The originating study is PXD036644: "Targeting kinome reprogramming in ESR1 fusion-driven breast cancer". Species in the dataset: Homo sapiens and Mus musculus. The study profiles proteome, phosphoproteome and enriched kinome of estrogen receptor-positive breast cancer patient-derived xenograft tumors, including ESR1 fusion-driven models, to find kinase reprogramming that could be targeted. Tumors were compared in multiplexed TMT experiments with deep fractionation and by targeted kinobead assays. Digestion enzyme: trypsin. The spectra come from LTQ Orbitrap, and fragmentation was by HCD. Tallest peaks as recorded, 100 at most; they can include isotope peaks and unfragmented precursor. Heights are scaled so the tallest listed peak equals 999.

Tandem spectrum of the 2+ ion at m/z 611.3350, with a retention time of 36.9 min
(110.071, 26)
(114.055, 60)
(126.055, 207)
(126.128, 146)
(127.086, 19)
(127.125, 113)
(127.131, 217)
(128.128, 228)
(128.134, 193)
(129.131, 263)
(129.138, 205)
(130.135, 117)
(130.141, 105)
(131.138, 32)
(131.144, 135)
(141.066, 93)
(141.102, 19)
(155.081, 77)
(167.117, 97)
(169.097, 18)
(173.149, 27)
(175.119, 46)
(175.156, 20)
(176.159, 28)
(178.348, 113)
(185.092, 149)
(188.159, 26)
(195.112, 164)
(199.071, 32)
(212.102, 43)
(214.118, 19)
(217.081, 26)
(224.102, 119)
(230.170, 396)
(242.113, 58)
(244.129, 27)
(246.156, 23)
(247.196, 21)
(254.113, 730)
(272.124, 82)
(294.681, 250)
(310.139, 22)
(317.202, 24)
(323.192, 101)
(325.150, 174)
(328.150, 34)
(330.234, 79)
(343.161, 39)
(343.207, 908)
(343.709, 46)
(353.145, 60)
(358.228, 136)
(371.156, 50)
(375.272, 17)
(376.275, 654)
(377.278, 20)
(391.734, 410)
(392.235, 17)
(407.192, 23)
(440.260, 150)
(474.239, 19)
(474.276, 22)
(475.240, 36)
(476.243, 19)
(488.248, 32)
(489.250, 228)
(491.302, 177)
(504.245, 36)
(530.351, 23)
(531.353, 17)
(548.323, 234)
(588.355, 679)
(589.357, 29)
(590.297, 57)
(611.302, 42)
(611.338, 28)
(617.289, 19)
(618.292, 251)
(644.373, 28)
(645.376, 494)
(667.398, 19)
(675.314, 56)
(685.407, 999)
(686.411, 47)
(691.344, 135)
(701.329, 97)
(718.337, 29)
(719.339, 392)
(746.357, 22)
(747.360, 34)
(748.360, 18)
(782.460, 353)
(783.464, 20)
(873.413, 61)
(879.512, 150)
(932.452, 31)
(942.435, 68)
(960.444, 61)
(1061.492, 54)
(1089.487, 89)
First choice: (ac)-AASAPPPPDK(tmt) - 0.99
Monoisotopic mass: 1220.6604 Da | Precursor mass error: -4.0 ppm | Explained intensity: 58% | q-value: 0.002
Explained peaks:
376.275 y1
491.302 y2
588.355 y3
685.407 y4
782.460 y5
391.734 y5^2
879.512 y6
440.260 y6^2
114.055 b1
185.092 b2
272.124 b3
343.161 b4
474.276 y2-17
667.398 y4-18
254.113 b3-18
325.150 b4-18
244.129 a3
611.338 prec^2
141.102 internal AP-28
167.117 internal PP-28
169.097 internal AP
195.112 internal PP
310.139 internal PPD
407.192 internal PPPD
504.245 internal PPPPD
230.170 tag ion
126.128 tag reporter
127.125 tag reporter
127.131 tag reporter
128.128 tag reporter
128.134 tag reporter
129.131 tag reporter
129.138 tag reporter
130.135 tag reporter
130.141 tag reporter
131.138 tag reporter
131.144 tag reporter
377.278 y1+i
392.235 y5^2+i
589.357 y3+i
686.411 y4+i
783.464 y5+i